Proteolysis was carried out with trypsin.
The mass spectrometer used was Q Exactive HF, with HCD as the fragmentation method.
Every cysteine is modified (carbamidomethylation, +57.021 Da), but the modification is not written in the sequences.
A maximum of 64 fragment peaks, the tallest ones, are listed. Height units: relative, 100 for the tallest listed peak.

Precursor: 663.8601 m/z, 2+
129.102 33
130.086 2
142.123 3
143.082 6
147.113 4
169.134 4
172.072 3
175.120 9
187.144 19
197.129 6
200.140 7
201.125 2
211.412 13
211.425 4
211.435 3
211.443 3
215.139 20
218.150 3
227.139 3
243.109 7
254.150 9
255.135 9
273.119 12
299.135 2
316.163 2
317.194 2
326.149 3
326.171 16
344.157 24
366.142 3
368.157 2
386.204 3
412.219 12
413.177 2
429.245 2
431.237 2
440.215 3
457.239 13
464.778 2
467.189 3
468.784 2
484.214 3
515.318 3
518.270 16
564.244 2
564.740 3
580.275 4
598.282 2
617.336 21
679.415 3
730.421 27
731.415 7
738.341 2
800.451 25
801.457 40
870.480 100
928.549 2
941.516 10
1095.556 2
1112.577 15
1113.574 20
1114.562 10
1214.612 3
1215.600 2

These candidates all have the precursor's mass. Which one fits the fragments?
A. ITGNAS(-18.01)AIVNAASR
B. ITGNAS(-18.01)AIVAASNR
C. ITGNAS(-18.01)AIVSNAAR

ITGNAS(-18.01)AIVSNAAR, candidate C. Match counts for b and y ions: 11 for A, 11 for B and 13 for C.

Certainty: 0.90
Peak assignments:
| m/z | ion |
|---|---|
| 143.082 | internal AA |
| 172.072 | internal GN |
| 175.120 | y1 |
| 187.144 | a2 |
| 197.129 | b2-H2O |
| 215.139 | b2 |
| 243.109 | internal GNA |
| 254.150 | b3-H2O |
| 273.119 | internal TGN |
| 317.194 | y3 |
| 326.149 | internal NAS(-18.01)A |
| 344.157 | internal TGNA |
| 386.204 | b4 |
| 429.245 | a5 |
| 431.237 | y4 |
| 440.215 | b5-NH3 |
| 457.239 | b5 |
| 518.270 | y5 |
| 580.275 | b7-NH3 |
| 617.336 | y6 |
| 730.421 | y7 |
| 801.457 | y8 |
| 870.480 | y9 |
| 941.516 | y10 |
| 1095.556 | y12-NH3 |
| 1112.577 | y12 |